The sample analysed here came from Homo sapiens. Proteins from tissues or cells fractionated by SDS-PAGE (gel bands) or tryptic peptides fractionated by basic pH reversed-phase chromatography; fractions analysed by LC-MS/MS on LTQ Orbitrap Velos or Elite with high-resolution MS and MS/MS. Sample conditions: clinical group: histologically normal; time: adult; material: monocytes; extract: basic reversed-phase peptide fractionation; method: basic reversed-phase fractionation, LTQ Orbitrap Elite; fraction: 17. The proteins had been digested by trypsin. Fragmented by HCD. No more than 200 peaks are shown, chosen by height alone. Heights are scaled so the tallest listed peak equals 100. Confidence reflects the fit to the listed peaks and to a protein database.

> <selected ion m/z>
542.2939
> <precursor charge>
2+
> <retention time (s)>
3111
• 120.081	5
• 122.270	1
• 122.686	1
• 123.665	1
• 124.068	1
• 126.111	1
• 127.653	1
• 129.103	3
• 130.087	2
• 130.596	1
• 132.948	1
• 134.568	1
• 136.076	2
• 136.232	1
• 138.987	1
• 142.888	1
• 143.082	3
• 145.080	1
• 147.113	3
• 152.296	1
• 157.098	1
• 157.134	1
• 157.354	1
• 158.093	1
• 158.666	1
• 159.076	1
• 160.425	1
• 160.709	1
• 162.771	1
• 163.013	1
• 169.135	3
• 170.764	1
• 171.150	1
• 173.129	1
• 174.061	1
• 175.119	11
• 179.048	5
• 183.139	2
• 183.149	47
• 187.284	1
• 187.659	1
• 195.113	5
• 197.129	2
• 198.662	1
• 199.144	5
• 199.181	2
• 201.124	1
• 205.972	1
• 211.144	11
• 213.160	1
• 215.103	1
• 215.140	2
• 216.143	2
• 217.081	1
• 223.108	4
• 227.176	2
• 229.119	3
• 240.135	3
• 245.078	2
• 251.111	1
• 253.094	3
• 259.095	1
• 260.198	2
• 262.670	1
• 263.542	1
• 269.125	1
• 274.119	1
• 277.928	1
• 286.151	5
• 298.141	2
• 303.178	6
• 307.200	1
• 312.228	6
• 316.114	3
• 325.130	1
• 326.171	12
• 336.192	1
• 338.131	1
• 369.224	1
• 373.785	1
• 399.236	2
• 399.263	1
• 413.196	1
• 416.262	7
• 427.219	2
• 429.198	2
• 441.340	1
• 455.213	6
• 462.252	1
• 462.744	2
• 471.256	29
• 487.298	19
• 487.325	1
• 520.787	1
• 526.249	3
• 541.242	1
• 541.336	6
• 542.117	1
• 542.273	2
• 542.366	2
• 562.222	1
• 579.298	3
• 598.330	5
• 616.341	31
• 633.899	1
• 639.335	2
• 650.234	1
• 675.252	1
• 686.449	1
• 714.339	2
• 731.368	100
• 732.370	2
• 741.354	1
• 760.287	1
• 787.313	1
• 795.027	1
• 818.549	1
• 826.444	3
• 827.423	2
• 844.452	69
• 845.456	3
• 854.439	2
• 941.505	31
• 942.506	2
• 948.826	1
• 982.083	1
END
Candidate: [+43.0058]-VPLDEALQR - 99%
PTMs: carbamylation on the N-terminus
Chemical formula: C46H78N14O16
Monoisotopic mass: 1082.5720 Da
Precursor mass error: +1.1 ppm
Matched intensity: 76%
Bond coverage: 8 of 8
Residues the ladder does not order: none
Annotated peaks: 143.08 is b1; 158.09 is y1-NH3; 175.12 is y1; 183.15 is PL-CO internal; 201.12 is LD-CO internal; 211.14 is PL internal; 217.08 is DE-CO internal; 229.12 is LD internal; 240.14 is b2; 245.08 is DE internal; 286.15 is y2-NH3; 303.18 is y2; 316.11 is DEA internal; 326.17 is PLD internal; 399.24 is y3-NH3; 416.26 is y3; 429.20 is LDEA internal; 455.21 is PLDE internal; 462.25 is y8-H2O(2+); 462.74 is y8-NH3(2+); 471.26 is y8(2+); 487.30 is y4; 526.25 is PLDEA internal; 598.33 is y5-H2O; 616.34 is y5; 639.34 is PLDEAL internal; 714.34 is y6-NH3; 731.37 is y6; 732.37 is y6 isotope; 826.44 is y7-H2O; 827.42 is y7-NH3; 844.45 is y7; 845.46 is y7 isotope; 941.51 is y8; 942.51 is y8 isotope